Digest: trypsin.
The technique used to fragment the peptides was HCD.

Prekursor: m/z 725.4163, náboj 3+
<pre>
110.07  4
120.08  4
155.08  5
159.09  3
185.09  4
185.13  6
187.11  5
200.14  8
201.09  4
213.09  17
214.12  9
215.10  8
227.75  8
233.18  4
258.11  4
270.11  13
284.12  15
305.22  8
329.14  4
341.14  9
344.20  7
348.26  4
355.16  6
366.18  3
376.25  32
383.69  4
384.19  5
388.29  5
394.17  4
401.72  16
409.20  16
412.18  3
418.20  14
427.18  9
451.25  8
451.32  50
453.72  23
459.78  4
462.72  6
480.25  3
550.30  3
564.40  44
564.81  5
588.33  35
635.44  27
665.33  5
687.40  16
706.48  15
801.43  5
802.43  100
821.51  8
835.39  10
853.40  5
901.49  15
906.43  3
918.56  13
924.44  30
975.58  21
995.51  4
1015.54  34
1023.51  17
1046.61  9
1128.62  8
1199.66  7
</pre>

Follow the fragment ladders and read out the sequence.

Neutral mass 2173.227 Da (precursor m/z 725.4163, 3+).

y ladder (C-terminus first), start = water + proton (19.018):
y1 451.32: +432.30 = K(+304.21)
y2 564.40: +113.08 = L/I
y3 635.44: +71.04 = A
y4 706.48: +71.04 = A
y5 821.51: +115.03 = D
y6 918.56: +97.05 = P
y7 975.58: +57.02 = G
y8 1046.61: +71.03 = A
From: last y ion; to: whole peptide (MH+); difference: 1127.62 = a gap (residues unknown)

For the b series, read from the N-terminus and start from a proton (1.007):
b1 376.25: +375.24 = A with the terminal +304.21
b3 588.33: +212.08 = possibly D + P (order not shown)
b4 687.40: +99.07 = V
b5 802.43: +115.03 = D
b6 901.49: +99.06 = V
b7 1015.54: +114.05 = N
b8 1128.62: +113.08 = L/I
b9 1199.66: +71.04 = A

Partial sequence: [TMTpro]-A<gap 212.08>VDVNLAGPDAALK[TMTpro]. Leu and Ile weigh the same, so both are written L.

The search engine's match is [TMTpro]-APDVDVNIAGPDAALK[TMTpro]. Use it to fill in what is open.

- PD: calculated 212.080, observed 212.08
The whole peptide comes to 2173.224 Da, against 2173.227 measured.

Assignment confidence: secure
Ions assigned: 155.08 GP internal, 185.09 PD-28 internal, 185.13 IA internal, 187.11 DV-28 internal, 213.09 PD internal, 214.12 VN internal, 215.10 DV internal, 258.11 DAA internal, 270.11 GPD internal, 284.12 PDA internal, 305.22 whole tag, 329.14 DVN internal, 341.14 AGPD internal, 348.26 a1, 355.16 PDAA internal, 376.25 b1, 427.18 PDVD internal, 451.32 y1, 459.78 y6^2, 564.40 y2, 588.33 b3, 635.44 y3, 687.40 b4, 706.48 y4, 802.43 b5, 821.51 y5, 901.49 b6, 918.56 y6, 975.58 y7, 1015.54 b7, 1046.61 y8, 1128.62 b8, 1199.66 b9